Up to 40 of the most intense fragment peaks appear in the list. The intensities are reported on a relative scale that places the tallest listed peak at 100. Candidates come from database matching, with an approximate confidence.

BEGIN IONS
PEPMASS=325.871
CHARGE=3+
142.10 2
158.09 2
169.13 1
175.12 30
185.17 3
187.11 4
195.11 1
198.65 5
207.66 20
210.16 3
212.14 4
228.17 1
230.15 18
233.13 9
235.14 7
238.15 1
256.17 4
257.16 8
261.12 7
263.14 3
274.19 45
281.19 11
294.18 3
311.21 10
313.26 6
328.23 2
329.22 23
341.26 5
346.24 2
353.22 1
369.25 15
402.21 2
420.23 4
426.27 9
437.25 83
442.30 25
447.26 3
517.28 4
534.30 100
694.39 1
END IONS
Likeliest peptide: TKVIPYVR (prob. 0.99)
Modifications: none | Monoisotopic mass: 974.5913 Da | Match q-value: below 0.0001 | Protein match: Alpha-S2-casein (CSN1S2, P02663) | Protein positions: 213-220 | Organism: Bos taurus | Order not shown by the fragments: T1-K2
Peak identities: 158.09 [y1-NH3], 175.12 [y1], 212.14 [b2-H2O], 228.17 [KV internal], 230.15 [b2], 233.13 [PY-CO internal], 235.14 [YV-CO internal], 257.16 [y2-NH3], 261.12 [PY internal], 263.14 [YV internal], 274.19 [y2], 311.21 [b3-H2O], 329.22 [b3], 341.26 [KVI internal], 420.23 [y3-NH3], 437.25 [y3], 442.30 [b4], 517.28 [y4-NH3], 534.30 [y4]

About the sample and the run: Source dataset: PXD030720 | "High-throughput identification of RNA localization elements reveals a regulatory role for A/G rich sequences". Sample origin: Mus musculus. Conditions of this sample: material: RNA pull-down eluate from differentiated neuronal cell lysate; extract: desthiobiotinylated RNA affinity purification. Proteolysis: trypsin. Run on Q Exactive HF. Note that fragments of known charge are reported as if singly charged.